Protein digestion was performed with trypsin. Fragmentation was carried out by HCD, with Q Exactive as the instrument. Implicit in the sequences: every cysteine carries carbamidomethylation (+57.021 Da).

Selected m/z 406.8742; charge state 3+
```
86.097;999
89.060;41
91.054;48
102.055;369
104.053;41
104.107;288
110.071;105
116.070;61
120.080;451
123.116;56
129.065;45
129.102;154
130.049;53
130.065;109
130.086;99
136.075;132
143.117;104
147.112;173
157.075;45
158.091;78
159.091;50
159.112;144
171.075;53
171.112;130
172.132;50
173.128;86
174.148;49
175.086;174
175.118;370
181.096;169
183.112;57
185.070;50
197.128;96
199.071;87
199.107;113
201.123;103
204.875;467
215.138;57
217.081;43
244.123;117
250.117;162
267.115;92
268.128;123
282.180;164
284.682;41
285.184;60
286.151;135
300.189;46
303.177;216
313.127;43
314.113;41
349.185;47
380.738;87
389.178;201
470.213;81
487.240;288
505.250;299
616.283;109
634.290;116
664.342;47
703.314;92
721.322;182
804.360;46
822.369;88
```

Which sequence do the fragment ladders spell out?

The precursor ion (m/z 406.8742, charge 3+) has a neutral mass of 1217.601 Da.

Here is the y series, read from the C-terminus and starting from water plus a proton (19.018):
y1 175.118: +156.100 = R
y2 303.177: +128.059 = Q
y? 505.250: +202.073 = a gap that may be A + M, or D + S (this step gives no order)
y? 634.290: +129.040 = E
y? 721.322: +87.032 = S
y? 822.369: +101.047 = T
Beyond the last y ion, up to the whole peptide (MH+): 396.24 = a gap that this step does not resolve

From the N-terminus, the b series, with one proton (1.007) as its origin:
b2 201.123: +200.116 = a gap that may be L/I + S, or T + V (this step gives no order)
b3 300.189: +99.066 = V

Across the two ladders, b 300.189 to the complement of y 822.369: 97.06 = P

That gives [200.116]VPTSE[202.073]QR; these steps do not settle the rest.

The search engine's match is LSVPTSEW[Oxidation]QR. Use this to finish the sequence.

- LS: calculated 200.116, observed 200.116
- W[Oxidation]: calculated 202.074, observed 202.073
Peptide mass: 1217.604 Da (calculated).

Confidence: good
Peaks accounted for: 175.118 = y1, 303.177 = y2, 505.250 = y3, 634.290 = y4, 721.322 = y5, 822.369 = y6, 201.123 = b2, 300.189 = b3, 158.091 = y1-17, 286.151 = y2-17, 487.240 = y3-18, 616.283 = y4-18, 703.314 = y5-18, 804.360 = y6-18, 183.112 = b2-18, 282.180 = b3-18, 173.128 = a2, 86.097 = imm L/I, 102.055 = imm E, 159.091 = imm W